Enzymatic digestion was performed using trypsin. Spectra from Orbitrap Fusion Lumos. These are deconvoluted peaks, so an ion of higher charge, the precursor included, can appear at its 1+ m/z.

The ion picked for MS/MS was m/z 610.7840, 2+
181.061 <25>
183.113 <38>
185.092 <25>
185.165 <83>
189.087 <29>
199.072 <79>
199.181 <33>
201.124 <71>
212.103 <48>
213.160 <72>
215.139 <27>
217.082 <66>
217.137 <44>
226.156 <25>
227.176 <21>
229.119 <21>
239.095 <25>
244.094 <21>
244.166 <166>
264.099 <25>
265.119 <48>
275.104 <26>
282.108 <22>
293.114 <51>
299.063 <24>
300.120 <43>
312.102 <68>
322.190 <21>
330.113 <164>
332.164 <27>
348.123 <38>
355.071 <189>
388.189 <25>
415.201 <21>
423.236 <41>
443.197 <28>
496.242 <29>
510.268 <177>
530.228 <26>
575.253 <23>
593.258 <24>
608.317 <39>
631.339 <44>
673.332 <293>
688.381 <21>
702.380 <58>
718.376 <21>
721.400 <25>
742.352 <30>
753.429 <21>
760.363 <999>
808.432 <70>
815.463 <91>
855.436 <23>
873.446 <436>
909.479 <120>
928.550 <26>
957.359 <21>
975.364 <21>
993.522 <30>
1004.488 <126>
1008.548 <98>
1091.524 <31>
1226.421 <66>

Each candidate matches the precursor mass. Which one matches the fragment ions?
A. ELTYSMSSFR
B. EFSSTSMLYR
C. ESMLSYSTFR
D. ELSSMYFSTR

Option C. b and y ions matched in the spectrum: 3 for A, 1 for B, 10 for C and 3 for D.

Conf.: confident
Fragment annotation: y6 (760.363) | y7 (873.446) | y5 (673.332) | y4 (510.268) | b3-H2O (330.113) | y8 (1004.488) | b2-H2O (199.072) | int LS (201.124) | b2 (217.082) | y3 (423.236) | b3 (348.123) | int LS-H2O (183.113) | y9 (1091.524) | y6-H2O (742.352) | a2 (189.087) | b4-H2O (443.197) | int SML (332.164) | b5-H2O (530.228) | y7-H2O (855.436) | y2 (322.190)